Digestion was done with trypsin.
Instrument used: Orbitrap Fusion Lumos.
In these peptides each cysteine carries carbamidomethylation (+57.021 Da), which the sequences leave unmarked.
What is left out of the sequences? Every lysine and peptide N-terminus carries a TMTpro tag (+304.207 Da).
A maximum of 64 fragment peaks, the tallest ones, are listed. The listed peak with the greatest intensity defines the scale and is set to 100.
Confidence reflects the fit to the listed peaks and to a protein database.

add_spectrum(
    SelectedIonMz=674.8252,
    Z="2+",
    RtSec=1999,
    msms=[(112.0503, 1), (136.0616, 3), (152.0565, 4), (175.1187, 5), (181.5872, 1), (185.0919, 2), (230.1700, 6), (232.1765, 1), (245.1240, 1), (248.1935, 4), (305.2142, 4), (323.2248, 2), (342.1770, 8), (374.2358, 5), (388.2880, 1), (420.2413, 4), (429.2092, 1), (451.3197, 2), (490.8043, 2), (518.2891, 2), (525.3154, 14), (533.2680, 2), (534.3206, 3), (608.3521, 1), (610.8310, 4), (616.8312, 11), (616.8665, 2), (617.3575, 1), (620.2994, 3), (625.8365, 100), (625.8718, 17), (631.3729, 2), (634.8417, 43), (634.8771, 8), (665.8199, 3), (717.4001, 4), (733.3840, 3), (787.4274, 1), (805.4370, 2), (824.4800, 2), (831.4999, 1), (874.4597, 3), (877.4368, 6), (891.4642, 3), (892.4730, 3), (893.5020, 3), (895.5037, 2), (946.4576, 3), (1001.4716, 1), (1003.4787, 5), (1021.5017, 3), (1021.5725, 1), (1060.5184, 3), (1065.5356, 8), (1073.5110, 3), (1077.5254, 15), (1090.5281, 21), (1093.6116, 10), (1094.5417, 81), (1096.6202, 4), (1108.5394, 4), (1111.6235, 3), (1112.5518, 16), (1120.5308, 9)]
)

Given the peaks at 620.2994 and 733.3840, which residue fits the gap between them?
A gap of 113.0846 fits leucine or isoleucine (L/I), residue mass 113.0841.

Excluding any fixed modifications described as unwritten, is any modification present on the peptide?
Affirmative: phosphorylation on S1.

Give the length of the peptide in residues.
10 residues in total.

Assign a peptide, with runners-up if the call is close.
S[+79.9663]GSISSSPSR
Est. probability: 99%
Could also be: nothing close

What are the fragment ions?
175.1187 y1
533.2680 y5
620.2994 y6
733.3840 y7
877.4368 y9
245.1240 y2-NH3
342.1770 y3-NH3
429.2092 y4-NH3
518.2891 b3-H3PO4
631.3729 b4-H3PO4
805.4370 b6-H3PO4
892.4730 b7-H3PO4
625.8365 precursor-H3PO4++
665.8199 precursor-H2O++
305.2142 intact tag

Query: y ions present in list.
y1, y5, y6, y7 and y9.

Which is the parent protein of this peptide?
Delta(14)-sterol reductase LBR (Lbr, Q3U9G9), residues 65 to 74.